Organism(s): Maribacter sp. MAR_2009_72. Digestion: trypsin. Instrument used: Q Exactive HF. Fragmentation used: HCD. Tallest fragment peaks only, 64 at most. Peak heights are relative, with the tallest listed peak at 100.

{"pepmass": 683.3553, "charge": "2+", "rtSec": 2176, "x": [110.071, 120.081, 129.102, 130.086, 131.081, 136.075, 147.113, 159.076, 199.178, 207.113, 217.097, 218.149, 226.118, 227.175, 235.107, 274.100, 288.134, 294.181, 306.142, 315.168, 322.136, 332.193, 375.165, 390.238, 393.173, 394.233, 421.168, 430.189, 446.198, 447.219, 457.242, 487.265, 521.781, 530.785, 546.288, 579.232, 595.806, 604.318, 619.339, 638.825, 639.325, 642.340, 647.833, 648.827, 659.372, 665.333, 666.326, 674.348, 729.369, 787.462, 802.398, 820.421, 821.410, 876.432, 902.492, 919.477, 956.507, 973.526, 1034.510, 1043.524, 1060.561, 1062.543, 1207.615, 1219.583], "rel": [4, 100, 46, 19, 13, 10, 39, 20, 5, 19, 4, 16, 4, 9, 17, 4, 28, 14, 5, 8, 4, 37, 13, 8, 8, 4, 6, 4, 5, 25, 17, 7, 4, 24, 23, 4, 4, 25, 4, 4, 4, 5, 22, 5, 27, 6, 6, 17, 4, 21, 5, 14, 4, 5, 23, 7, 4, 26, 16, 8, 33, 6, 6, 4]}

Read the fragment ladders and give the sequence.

Precursor m/z = 683.3553, charge = 2+, neutral mass = 1364.696 Da.

The y series goes from the C-terminus, and its starting value is water plus a proton (19.018):
y1 147.113: +128.095 = K
y2 218.149: +71.036 = A
y3 332.193: +114.044 = N
y4 447.219: +115.026 = D
y5 546.288: +99.069 = V
y6 659.372: +113.084 = L/I
y7 787.462: +128.090 = K
y8 902.492: +115.030 = D
y9 973.526: +71.034 = A
y10 1060.561: +87.035 = S
y11 1207.615: +147.054 = F
Step from the final y ion to the whole peptide (MH+): 158.09 = a gap (could be A + S, or G + T, in either order)

b series, N-terminal end first, starting from the mass of a proton (1.007):
b2 159.076: +158.069 = a gap (could be A + S, or G + T, in either order)
b3 306.142: +147.066 = F
b4 393.173: +87.031 = S
b6 579.232: +186.059 = a gap (could be A + D, or E + G, in either order)
b8 820.421: +241.189 = a gap (could be K + L/I, in either order)
b9 919.477: +99.056 = V
b10 1034.510: +115.033 = D
b12 1219.583: +185.073 = a gap (could be A + N, or G + Q, in either order)
MH+ less water exceeds the last b ion by 128.11, corresponding to K

So far the sequence reads <gap 158.069>FSADKLVDNAK, with masses in place of the unread parts. Leu and Ile weigh the same, so both are written L.

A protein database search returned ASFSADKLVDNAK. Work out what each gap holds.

158.069: AS, 158.069 by calculation
Its calculated mass is 1364.694 Da, and the precursor gives 1364.696.

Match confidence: 0.99
Ions assigned:
120.081  imm F
129.102  y1-H2O
147.113  y1
332.193  y3
1060.561  y10
288.134  b3-H2O
659.372  y6
973.526  y9
604.318  y11²⁺
447.219  y4
530.785  y10²⁺
546.288  y5
902.492  y8
647.833  y12²⁺
787.462  y7
159.076  b2
130.086  y1-NH3
207.113  SF-CO internal
235.107  SF internal
674.348  precursor-H2O²⁺
1034.510  b10
218.149  y2
820.421  b8
131.081  a2
375.165  b4-H2O
315.168  y3-NH3
393.173  b4
1043.524  y10-NH3
919.477  b9
487.265  y9²⁺
1207.615  y11
421.168  FSAD internal
446.198  b5-H2O
642.340  y6-NH3
306.142  b3
802.398  b8-H2O
217.097  SF-H2O internal
639.325  y12-NH3²⁺
1219.583  b12
521.781  y10-H2O²⁺
322.136  SFS internal
430.189  y4-NH3
274.100  SAD internal
638.825  y12-H2O²⁺
956.507  y9-NH3
579.232  b6
394.233  y7²⁺
595.806  y11-NH3²⁺